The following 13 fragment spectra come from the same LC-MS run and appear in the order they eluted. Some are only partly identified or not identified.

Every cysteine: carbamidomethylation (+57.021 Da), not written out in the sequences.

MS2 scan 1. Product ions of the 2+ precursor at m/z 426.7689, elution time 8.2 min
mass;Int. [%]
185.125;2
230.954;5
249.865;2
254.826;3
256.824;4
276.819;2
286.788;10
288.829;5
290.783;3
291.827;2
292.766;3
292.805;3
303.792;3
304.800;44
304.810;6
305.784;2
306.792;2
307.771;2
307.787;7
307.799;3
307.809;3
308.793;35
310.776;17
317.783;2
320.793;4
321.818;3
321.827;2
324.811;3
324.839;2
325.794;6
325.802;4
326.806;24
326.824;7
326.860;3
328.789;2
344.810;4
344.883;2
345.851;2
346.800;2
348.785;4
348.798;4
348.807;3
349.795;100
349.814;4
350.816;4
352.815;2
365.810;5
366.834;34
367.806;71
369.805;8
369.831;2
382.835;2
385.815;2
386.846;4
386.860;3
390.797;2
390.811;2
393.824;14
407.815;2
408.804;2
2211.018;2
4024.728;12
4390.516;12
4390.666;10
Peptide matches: none found

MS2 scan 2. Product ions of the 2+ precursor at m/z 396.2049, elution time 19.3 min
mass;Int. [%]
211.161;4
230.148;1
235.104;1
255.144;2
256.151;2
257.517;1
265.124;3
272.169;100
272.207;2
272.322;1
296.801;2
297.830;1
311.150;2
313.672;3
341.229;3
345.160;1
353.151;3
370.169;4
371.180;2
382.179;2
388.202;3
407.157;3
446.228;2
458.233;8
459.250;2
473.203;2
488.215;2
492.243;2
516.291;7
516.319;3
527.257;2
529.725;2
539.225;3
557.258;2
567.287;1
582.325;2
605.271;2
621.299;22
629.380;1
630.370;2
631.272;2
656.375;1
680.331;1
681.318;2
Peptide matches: no peptide assigned

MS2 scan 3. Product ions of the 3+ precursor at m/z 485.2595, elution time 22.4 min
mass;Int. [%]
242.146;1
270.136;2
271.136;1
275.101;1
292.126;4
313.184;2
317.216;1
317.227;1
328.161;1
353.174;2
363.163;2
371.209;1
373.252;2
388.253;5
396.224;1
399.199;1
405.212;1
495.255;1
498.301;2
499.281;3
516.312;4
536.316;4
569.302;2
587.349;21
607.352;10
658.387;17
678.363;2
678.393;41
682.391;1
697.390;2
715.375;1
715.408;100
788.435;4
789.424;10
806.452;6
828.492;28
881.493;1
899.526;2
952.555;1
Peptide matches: no reliable match
A peptide near this m/z would explain some peaks: AALGAAQAGLK (2+), giving y3+ 317.22, y4+ 388.25, y5+ 516.31, y6+ 587.35, y7+ 658.39, y8+ 715.41, y9+ 828.49, y10+ 899.53

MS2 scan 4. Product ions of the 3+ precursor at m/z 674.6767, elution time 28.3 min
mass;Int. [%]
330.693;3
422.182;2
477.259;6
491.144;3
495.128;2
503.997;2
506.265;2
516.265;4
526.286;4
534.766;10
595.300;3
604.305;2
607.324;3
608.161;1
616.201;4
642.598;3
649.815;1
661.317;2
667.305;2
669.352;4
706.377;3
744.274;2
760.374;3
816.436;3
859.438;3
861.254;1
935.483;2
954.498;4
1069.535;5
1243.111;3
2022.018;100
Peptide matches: none found

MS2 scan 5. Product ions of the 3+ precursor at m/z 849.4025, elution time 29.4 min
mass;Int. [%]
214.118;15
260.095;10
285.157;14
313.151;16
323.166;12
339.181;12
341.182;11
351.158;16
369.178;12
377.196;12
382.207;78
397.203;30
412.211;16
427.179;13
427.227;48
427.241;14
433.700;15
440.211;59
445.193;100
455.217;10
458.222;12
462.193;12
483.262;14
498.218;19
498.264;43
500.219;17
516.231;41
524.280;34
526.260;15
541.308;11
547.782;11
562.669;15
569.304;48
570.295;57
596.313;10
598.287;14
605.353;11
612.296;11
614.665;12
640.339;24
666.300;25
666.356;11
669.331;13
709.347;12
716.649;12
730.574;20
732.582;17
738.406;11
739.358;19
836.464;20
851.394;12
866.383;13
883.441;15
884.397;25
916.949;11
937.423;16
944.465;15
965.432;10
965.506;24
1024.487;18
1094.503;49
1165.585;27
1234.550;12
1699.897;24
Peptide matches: no reliable match

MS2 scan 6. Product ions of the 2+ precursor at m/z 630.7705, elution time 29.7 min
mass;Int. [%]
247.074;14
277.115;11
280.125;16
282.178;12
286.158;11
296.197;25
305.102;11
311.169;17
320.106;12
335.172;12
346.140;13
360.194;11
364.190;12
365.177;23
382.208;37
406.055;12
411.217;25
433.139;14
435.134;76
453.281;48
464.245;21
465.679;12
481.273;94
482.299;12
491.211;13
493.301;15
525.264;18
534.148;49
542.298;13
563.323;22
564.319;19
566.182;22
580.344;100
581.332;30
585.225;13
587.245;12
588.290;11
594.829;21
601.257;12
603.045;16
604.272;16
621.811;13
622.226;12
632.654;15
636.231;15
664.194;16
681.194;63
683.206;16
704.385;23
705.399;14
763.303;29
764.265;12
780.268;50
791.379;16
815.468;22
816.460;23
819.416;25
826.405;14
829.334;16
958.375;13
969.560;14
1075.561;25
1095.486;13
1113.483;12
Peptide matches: not identified

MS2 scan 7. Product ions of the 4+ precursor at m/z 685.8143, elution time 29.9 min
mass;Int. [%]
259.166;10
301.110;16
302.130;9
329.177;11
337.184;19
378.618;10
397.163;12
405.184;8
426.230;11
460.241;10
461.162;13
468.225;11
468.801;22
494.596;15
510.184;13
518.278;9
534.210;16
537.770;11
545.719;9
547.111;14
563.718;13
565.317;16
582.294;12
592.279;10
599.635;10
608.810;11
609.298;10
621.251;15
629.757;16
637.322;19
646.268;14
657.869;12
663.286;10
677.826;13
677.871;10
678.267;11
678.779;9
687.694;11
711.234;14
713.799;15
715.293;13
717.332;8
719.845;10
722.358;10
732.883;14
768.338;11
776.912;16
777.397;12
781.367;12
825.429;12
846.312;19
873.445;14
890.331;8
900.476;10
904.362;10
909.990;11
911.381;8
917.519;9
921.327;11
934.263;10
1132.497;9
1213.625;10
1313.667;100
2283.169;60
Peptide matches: unassigned

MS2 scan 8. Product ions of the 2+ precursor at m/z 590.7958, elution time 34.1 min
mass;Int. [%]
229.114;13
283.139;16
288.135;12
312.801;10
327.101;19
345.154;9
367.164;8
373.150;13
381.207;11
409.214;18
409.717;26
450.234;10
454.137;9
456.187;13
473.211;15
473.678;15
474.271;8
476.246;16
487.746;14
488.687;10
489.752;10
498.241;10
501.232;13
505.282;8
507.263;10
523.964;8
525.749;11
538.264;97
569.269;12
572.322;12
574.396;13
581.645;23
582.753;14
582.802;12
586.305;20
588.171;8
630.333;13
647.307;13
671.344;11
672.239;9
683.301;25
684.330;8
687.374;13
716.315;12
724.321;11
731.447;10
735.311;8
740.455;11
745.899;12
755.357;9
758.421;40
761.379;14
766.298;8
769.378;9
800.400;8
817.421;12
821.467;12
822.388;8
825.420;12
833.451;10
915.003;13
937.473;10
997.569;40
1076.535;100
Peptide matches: not identified

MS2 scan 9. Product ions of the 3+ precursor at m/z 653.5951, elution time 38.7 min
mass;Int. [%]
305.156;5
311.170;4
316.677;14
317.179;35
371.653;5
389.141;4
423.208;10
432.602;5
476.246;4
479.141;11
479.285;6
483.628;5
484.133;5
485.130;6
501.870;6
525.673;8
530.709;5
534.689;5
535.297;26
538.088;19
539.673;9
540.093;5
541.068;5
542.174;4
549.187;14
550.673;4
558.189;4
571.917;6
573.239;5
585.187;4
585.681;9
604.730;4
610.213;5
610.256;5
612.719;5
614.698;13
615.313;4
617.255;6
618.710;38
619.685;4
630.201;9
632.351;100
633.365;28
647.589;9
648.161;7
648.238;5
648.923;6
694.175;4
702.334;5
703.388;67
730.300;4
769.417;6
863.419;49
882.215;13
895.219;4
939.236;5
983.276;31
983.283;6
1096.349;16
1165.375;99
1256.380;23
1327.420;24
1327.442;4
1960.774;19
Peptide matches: unassigned

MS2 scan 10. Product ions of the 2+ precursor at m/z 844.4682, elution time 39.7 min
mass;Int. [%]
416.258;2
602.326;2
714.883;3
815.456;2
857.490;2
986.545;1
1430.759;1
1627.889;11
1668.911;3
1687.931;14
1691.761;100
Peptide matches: unidentified

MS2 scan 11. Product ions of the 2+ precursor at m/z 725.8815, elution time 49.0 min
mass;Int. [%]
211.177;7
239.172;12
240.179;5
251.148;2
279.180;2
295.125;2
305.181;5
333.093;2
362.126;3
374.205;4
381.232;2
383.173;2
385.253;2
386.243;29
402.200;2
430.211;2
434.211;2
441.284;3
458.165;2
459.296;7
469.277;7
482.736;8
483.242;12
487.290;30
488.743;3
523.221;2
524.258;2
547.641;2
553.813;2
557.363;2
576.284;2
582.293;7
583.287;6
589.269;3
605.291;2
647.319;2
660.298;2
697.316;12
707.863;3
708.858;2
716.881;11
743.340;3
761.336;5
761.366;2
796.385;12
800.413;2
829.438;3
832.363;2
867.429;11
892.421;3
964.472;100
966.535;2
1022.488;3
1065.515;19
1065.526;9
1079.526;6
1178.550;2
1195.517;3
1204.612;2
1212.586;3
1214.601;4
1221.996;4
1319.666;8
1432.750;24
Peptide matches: unidentified

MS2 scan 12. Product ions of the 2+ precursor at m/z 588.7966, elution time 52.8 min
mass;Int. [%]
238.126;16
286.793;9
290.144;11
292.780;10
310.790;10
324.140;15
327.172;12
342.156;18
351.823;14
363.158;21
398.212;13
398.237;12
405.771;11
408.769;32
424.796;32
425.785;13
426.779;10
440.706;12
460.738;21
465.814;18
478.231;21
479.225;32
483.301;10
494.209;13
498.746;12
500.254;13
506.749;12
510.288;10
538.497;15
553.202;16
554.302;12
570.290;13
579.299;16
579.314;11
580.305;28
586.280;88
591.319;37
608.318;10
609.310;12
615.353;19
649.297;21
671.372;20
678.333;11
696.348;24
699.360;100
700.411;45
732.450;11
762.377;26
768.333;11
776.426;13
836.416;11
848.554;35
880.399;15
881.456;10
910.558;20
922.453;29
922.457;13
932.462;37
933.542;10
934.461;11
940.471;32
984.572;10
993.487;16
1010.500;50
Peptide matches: no confident match

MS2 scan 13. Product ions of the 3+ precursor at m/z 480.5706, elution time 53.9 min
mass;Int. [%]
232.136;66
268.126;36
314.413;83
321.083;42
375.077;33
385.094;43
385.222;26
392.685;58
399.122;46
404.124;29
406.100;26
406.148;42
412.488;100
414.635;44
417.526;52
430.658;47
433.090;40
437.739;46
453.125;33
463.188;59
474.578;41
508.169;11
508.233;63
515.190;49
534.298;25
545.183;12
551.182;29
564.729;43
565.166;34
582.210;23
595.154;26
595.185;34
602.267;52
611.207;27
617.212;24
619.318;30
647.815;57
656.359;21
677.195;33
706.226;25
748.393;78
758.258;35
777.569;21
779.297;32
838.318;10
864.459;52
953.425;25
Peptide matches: no peptide assigned

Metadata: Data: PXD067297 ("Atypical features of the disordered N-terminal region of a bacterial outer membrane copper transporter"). This sample is of Caulobacter vibrioides NA1000 origin. The sample: strain: NA1000; medium: PYE. The digestion used trypsin. Mass spectrometer: timsTOF Pro.